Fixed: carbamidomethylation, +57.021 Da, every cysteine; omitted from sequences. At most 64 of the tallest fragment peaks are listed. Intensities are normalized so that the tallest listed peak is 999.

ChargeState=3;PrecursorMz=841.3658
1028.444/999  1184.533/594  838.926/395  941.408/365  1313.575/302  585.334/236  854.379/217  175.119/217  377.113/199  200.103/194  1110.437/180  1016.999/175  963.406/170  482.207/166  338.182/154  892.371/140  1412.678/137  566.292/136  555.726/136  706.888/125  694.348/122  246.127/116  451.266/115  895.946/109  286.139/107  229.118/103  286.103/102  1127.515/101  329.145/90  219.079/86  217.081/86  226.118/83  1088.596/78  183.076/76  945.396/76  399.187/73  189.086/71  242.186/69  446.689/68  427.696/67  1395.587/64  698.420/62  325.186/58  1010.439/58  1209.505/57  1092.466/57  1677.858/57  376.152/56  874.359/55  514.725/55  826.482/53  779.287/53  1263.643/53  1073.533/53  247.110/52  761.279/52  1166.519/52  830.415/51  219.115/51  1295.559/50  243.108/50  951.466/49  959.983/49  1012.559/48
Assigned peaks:
  1028.444 y8
  1184.533 y10
  941.408 y7
  1313.575 y11
  854.379 y6
  175.119 y1
  200.103 b2
  1110.437 b10
  963.406 b9
  338.182 y2
  892.371 b8
  566.292 y4
  694.348 y5
  451.266 y3
  286.139 int(VEG)
  229.118 int(VE)
  1127.515 y9
  329.145 b3
  219.079 int(AM(ox))
  183.076 b2-NH3
  945.396 b9-H2O
  427.696 y6²⁺
  1395.587 b13
  1010.439 y8-H2O
  1209.505 b11
  376.152 int(M(ox)VE)
  874.359 b8-H2O
  514.725 y8²⁺
  779.287 b7
  247.110 int(M(ox)V)
  761.279 b7-H2O
  1166.519 y10-H2O
  219.115 int(M(ox)V-CO)
  1295.559 y11-H2O
Ranking:
1. AQETM(ox)DSLAM(ox)VEGVSSCQDLYR (confident, 99%)
PTMs: oxidation on M5 and oxidation on M10 | Formula: C101H164N28O41S3 | Calculated monoisotopic mass: 2521.0771 Da | Mass error: -0.6 ppm | Protein: Dynein axonemal assembly factor 5 (DNAAF5, Q86Y56) | Taxon: Homo sapiens | Observed mass: 2521.076 Da | Order not fixed by the main ion series: A1-Q2, T4-S7

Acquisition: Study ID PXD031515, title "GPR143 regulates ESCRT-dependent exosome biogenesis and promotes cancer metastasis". The biological material was derived from Homo sapiens. Exosome lysates or anti-FLAG immunoprecipitates separated by SDS-PAGE, Coomassie-stained, gel slices in-gel trypsin digested; nano C18 reverse-phase 120 min gradient on Q Exactive Plus, top-15 HCD data-dependent acquisition.